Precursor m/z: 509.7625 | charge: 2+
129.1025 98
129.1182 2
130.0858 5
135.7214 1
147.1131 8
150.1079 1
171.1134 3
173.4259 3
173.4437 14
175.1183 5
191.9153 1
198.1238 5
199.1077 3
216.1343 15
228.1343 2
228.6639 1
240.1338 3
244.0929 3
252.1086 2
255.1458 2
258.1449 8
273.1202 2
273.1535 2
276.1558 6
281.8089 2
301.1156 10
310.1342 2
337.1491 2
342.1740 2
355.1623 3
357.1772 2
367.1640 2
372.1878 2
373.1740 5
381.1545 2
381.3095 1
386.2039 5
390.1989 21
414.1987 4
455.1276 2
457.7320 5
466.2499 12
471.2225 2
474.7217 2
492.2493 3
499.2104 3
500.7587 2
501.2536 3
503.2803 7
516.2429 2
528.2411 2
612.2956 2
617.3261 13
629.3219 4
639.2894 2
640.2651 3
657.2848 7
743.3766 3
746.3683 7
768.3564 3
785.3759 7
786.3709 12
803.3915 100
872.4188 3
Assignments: 147.1131 -> y1; 276.1558 -> y2; 390.1989 -> y3; 503.2803 -> y4; 617.3261 -> y5; 746.3683 -> y6; 803.3915 -> y7; 466.2499 -> y8++; 216.1343 -> b2; 273.1535 -> b3; 516.2429 -> b5; 629.3219 -> b6; 743.3766 -> b7; 372.1878 -> b7++; 872.4188 -> b8; 129.1025 -> y1-H2O; 130.0858 -> y1-NH3; 258.1449 -> y2-H2O; 373.1740 -> y3-NH3; 785.3759 -> y7-H2O; 786.3709 -> y7-NH3; 457.7320 -> y8-NH3++; 198.1238 -> b2-H2O; 199.1077 -> b2-NH3; 255.1458 -> b3-H2O; 499.2104 -> b5-NH3; 612.2956 -> b6-NH3; 500.7587 -> p-H2O++; 501.2536 -> p-NH3++; 228.1343 -> internal NI; 244.0929 -> internal EN; 301.1156 -> internal GEN; 357.1772 -> internal ENI; 414.1987 -> internal GENI; 471.2225 -> internal ENIN
Best match: SKGENINEK 0.99
Modifications: none
Theoretical neutral mass: 1017.5091 Da
Precursor error: +1.3 ppm
Matched intensity: 83%
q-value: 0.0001
Order not shown by the fragments: none

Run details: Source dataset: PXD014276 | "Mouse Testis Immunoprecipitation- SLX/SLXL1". Sample organism: Mus musculus. The sample: material: testis lysate; treatment: SLX/SLXL1 antibody immunoprecipitation. Protein digestion was performed with trypsin. Precursor fragmentation: HCD.